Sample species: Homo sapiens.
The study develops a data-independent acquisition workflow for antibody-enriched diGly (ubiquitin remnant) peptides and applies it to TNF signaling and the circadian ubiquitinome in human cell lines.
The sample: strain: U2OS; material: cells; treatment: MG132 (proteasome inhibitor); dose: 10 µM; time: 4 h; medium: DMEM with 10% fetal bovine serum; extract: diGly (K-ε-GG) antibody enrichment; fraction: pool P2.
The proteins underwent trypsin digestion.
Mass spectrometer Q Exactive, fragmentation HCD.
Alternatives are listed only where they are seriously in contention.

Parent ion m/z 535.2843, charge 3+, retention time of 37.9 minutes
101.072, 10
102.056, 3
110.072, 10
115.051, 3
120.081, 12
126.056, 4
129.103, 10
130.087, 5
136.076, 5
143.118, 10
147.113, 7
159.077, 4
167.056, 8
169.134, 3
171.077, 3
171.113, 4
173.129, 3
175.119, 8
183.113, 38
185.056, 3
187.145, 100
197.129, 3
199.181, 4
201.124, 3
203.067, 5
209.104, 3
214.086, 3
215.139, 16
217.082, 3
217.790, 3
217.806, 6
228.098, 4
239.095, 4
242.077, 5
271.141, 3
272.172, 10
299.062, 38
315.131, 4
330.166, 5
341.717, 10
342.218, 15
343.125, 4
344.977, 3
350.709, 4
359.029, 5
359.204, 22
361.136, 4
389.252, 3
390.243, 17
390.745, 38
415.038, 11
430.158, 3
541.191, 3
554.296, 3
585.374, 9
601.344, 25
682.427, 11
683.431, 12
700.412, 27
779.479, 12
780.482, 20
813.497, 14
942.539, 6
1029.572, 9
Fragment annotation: y_1 +R = 175.119, y_2 +P = 272.172, y_3 +S = 359.204, y_4 +K[GG] = 601.344, y_5 +V = 700.412, y_5++ = 350.709, y_6 +I = 813.497, y_7 +E = 942.539, y_8 +S = 1029.572, b_2 +TL = 215.139, b_3 +D = 330.166, b_2-H2O = 197.129, a_2 = 187.145, internal-DSGT = 361.136, E immonium = 102.056
Likeliest peptide: TLDSGTSEIVK[GG]SPR (secure)
Precursor mass error: +6.1 ppm; Cleavages seen: 10 of 13; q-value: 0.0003; Source protein: ESF1 homolog (ESF1, Q9H501); Residues: 187-200; Organism: Homo sapiens; Precursor neutral mass: 1602.831 Da; Stretches of unproven order: T1-L2, S4-T6